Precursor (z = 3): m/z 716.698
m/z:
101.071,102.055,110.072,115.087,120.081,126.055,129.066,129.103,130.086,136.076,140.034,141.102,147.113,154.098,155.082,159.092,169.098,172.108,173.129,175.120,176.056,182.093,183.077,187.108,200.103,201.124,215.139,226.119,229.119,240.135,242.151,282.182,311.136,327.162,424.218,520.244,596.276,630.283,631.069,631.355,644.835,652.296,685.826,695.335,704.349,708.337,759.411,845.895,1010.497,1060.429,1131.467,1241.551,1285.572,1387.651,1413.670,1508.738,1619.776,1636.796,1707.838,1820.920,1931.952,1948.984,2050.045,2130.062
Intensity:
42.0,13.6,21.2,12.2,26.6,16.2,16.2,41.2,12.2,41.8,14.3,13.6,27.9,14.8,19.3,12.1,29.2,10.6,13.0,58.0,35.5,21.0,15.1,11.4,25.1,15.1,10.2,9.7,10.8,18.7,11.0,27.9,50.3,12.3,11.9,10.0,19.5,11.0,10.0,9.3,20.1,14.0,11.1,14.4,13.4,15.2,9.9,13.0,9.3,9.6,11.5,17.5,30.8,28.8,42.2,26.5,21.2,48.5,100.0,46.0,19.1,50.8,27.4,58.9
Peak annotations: 175.12 is y1 +R, 631.36 is y6, 759.41 is y7 +Q, 704.35 is y12++, 1508.74 is y13 +T, 1636.80 is y14 +Q, 1707.84 is y15 +A, 1820.92 is y16 +L, 1948.98 is y17 +Q, 200.10 is b2 +QA, 695.34 is y12-H2O++, 1619.78 is y14-NH3, 1931.95 is y17-NH3, 182.09 is b2-H2O, 183.08 is b2-NH3, 311.14 is b3-NH3, 424.22 is b4-NH3, 101.07 is a1, 172.11 is a2, 215.14 is int. TL, 242.15 is int. QL
Interpretation: QAQLAQTLQQQEQASQGLR and a sodium ion in place of a proton (+21.982 Da), position not fixed by the fragments
How sure: highly likely, 90%
Runners-up: none in contention
Organism: Homo sapiens

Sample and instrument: Organism(s): Homo sapiens. Sample conditions: strain: HCT116 RAD21-mAID-mClover OsTIR1; material: chromatin-bound protein immunoprecipitate. Cleaved with trypsin. The peptides were measured on Q Exactive. Peaks come from MaxQuant's processed lists, in which most multiply charged fragments are given as 1+.